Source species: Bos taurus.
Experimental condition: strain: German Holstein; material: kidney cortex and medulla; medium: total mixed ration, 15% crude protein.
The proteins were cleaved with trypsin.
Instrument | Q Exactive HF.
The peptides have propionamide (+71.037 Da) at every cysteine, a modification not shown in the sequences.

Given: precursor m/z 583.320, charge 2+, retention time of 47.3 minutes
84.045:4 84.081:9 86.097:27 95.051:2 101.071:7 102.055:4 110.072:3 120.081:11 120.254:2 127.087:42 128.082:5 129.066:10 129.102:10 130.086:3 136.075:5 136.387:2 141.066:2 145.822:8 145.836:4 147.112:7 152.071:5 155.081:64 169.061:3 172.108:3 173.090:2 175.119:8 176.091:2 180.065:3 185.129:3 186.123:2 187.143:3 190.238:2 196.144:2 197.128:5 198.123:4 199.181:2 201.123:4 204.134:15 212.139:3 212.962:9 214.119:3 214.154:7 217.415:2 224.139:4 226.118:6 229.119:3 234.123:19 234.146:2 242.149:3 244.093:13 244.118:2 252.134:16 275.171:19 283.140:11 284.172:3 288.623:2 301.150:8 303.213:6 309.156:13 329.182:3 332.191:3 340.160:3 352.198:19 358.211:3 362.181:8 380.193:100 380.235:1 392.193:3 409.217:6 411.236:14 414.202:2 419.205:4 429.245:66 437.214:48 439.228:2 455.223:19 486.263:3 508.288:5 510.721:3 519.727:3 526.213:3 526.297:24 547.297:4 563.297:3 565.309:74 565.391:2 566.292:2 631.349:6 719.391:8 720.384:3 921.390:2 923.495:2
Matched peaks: 147.112 y1; 429.245 y9^2; 155.081 b2; 252.134 b3; 309.156 b4; 380.193 b5; 437.214 b6; 565.309 b7; 129.102 y1-H2O; 130.086 y1-NH3; 526.297 y5-H2O; 234.123 b3-H2O; 362.181 b5-H2O; 419.205 b6-H2O; 547.297 b7-H2O; 127.087 a2; 224.139 a3; 352.198 a5; 409.217 a6; 129.066 internal GA; 186.123 internal GK; 226.118 internal PGA; 283.140 internal PGAG; 301.150 internal TQA; 411.236 internal PGAGK; 508.288 internal PPGAGK; 84.045 Q-NH3 immonium; 84.081 K-NH3 immonium; 101.071 Q immonium
Putative peptide: GPPGAGKGTQAPK - moderate, 65%
Neutral mass: 1164.625 Da